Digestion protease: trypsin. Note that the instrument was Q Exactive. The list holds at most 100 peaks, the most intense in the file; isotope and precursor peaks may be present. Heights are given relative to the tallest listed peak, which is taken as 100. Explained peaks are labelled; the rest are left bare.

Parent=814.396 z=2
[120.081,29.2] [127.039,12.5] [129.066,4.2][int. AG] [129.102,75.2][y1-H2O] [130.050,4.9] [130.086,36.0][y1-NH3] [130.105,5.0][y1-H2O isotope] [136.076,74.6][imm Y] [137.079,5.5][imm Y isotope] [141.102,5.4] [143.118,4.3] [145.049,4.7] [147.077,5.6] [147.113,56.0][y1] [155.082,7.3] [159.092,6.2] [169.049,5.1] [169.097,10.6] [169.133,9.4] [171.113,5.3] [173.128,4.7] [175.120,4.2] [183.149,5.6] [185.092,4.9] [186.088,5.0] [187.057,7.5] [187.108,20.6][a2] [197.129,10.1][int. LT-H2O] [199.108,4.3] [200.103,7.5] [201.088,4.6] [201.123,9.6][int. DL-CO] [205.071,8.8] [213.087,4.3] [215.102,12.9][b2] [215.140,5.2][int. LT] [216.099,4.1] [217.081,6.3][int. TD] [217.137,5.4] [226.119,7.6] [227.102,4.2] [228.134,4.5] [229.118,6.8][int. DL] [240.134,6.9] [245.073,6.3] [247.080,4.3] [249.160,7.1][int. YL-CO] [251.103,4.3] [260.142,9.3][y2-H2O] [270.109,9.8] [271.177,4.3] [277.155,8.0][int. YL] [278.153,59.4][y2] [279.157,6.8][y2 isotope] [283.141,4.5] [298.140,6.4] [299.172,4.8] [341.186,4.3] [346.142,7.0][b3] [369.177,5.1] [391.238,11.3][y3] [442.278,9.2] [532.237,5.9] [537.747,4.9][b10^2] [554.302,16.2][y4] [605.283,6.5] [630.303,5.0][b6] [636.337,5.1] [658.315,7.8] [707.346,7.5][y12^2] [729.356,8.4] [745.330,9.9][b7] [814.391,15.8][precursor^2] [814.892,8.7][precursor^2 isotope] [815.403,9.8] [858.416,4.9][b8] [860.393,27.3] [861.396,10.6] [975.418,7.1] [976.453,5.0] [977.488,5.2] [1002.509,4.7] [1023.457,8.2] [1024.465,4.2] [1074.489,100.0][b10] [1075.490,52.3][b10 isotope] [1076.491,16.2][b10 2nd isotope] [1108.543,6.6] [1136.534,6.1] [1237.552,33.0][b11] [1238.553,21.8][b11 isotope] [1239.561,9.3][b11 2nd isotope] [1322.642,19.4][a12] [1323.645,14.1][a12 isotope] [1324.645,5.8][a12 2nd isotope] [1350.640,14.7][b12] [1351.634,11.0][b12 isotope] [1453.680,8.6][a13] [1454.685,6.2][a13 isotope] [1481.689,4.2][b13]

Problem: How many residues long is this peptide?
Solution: The peptide has 14 residues.

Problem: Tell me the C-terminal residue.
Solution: K, that is, lysine.

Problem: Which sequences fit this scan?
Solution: VDMAGRDLTDYLMK
Assignment confidence: almost certain, 99%
Could also be: nothing close

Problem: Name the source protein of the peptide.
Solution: Actin, gamma (AA0117_g4578, A0A177DIB4, Alternaria alternata), residues 178 to 191; it is shared, with other genes numbering 9.

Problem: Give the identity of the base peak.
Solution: m/z 1074.489 is assigned as b10, that is, the first 10 residues (VDMAGRDLTD), charge 1+.

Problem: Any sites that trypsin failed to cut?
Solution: After R6; 1 in total.